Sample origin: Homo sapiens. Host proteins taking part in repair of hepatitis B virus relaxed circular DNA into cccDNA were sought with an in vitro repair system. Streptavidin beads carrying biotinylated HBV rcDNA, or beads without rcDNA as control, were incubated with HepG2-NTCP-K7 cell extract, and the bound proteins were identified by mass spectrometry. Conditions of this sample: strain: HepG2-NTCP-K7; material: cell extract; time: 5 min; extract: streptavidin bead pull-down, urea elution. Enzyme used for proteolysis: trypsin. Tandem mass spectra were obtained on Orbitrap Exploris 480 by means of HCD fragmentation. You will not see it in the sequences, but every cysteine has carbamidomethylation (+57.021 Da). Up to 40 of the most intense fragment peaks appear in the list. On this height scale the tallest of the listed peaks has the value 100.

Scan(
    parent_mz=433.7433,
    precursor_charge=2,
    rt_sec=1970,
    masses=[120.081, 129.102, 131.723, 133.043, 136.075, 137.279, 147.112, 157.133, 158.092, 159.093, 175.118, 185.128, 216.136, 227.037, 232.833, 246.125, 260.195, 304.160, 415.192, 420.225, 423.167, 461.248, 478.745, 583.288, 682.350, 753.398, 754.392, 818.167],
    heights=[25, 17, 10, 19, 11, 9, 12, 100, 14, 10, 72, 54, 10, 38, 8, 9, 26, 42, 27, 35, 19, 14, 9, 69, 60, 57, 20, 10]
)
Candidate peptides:
1. LAVYCLK (0.99)
Modifications: only the fixed ones
Precursor error: -1.3 ppm
Intensity explained: 59%
Cleavages seen: 6 of 6
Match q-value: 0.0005
Protein's organism: Homo sapiens
Measured neutral mass: 865.472 Da
Order taken from the database: none
Identified fragments:
- y1-H2O, 129.102
- imm C(cam), 133.043
- imm Y, 136.075
- y1, 147.112
- a2, 157.133
- b2, 185.128
- y2, 260.195
- y3, 420.225
- internal VYC, 423.167
- y4, 583.288
- y5, 682.350
- y6, 753.398